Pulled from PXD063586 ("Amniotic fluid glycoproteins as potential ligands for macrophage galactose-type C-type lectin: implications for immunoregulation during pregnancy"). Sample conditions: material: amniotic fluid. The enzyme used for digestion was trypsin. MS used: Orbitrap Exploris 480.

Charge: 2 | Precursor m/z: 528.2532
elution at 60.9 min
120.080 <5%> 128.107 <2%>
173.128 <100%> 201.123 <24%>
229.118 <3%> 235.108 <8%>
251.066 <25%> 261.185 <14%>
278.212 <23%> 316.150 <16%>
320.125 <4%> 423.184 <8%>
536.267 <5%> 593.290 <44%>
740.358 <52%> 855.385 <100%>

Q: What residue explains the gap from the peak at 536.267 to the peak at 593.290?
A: The residue matching the gap of 57.023 is glycine (G), residue mass 57.021.

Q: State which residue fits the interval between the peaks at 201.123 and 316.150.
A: A gap of 115.027 fits aspartate (D), residue mass 115.027.

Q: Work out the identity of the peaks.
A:
mz,ion
423.184,y3 +VC[Methylthio]R
536.267,y4 +L
593.290,y5 +G
740.358,y6 +F
855.385,y7 +D
201.123,b2 +SL
316.150,b3 +D
173.128,a2
229.118,int LD
320.125,int DFG
120.080,immonium F

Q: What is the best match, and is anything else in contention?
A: SLDFGLVC[Methylthio]R
Est. probability: 0.99

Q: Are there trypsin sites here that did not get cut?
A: Zero.